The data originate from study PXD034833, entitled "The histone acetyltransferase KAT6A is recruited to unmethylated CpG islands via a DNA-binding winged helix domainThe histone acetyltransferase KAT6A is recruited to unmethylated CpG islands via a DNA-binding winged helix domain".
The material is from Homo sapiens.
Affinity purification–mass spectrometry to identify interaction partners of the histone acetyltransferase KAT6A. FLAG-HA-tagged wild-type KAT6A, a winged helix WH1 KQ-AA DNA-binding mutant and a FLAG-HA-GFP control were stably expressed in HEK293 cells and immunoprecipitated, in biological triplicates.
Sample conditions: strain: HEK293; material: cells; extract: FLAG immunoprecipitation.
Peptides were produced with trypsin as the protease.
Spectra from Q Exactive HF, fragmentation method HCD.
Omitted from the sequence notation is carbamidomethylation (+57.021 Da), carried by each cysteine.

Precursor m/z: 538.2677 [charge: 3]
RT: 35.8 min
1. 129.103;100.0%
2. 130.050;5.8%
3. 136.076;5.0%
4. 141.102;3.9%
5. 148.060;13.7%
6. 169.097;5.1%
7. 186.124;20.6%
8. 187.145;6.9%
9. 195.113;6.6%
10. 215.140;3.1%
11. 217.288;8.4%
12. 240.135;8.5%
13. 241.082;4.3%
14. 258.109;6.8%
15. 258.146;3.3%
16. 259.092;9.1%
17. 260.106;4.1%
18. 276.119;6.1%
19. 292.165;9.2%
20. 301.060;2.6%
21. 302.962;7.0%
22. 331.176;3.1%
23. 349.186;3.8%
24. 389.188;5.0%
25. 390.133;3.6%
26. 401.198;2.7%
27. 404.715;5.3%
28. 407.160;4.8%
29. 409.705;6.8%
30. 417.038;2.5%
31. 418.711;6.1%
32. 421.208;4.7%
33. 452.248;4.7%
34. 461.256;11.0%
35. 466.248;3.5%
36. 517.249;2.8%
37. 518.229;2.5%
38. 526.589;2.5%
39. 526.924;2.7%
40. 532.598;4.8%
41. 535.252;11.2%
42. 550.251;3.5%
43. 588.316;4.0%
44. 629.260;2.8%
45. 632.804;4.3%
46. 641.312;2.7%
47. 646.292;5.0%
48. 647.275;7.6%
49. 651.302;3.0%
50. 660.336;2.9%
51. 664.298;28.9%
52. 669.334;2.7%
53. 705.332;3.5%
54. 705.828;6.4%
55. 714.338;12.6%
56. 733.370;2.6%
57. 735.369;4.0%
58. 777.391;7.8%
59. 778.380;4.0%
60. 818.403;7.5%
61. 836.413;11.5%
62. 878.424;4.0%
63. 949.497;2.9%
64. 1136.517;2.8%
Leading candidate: GKYKEETIEKMQE
Conf.: 99%
Alternatives: -
Mods: none; Theoretical neutral mass: 1611.7814 Da; Matched intensity: 63%; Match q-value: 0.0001; Taxon: Homo sapiens; Measured neutral mass: 1611.781 Da
Labelled peaks: 130.05: y1-H2O, 136.08: immonium Y, 148.06: y1, 169.10: b2-NH3, 186.12: b2, 187.15: int. TI-CO, 215.14: int. TI, 240.14: int. KE-H2O, 258.11: y2-H2O, 258.15: int. KE, 259.09: y2-NH3, 260.11: int. MQ, 276.12: y2, 292.17: int. KY, 331.18: b3-H2O, 349.19: b3, 389.19: y6(2+), 390.13: y3-NH3, 407.16: y3, 409.71: b7-H2O(2+), 418.71: b7(2+), 421.21: int. YKE, 466.25: b8-H2O(2+), 517.25: y4-H2O, 518.23: y4-NH3, 532.60: precursor-NH3(3+), 535.25: y4, 550.25: int. YKEE, 588.32: b5-H2O, 632.80: y10(2+), 646.29: y5-H2O, 647.28: y5-NH3, 660.34: b11-H2O(2+), 664.30: y5, 669.33: b11(2+), 705.33: y11-H2O(2+), 705.83: y11-NH3(2+), 714.34: y11(2+), 733.37: b12(2+), 735.37: b6, 777.39: y6, 778.38: y12(2+), 818.40: b7-H2O, 836.41: b7, 878.42: y7, 949.50: b8, 1136.52: y9